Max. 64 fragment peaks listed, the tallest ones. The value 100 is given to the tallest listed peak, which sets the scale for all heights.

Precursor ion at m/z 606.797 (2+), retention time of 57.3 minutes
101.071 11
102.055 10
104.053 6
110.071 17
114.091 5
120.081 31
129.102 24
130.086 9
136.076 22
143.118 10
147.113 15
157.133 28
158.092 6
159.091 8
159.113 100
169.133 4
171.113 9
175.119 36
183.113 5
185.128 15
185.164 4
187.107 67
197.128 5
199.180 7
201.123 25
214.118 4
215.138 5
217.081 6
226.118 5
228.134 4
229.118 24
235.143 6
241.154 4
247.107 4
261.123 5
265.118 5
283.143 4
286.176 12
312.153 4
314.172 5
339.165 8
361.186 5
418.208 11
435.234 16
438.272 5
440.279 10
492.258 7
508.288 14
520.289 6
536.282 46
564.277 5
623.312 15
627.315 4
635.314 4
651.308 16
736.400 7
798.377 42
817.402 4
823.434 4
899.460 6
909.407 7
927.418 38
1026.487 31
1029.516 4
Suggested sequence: SVVEFDTP(+15.99)FR
Est. probability: 0.75
Annotated peaks: 175.119 is y1+ | 435.234 is y3+ | 536.282 is y4+ | 651.308 is y5+ | 798.377 is y6+ | 927.418 is y7+ | 1026.487 is y8+ | 187.107 is b2+ | 286.176 is b3+ | 158.092 is y1-NH3+ | 418.208 is y3-NH3+ | 909.407 is y7-H2O+ | 159.113 is a2+ | 201.123 is VE-CO internal | 217.081 is DT internal | 229.118 is VE internal | 261.123 is P(+15.99)F internal | 102.055 is immonium E | 120.081 is immonium F

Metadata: Biological source: Drosophila melanogaster. Proteins were proteolysed with trypsin. Fragmentation by HCD; spectra measured on Q Exactive.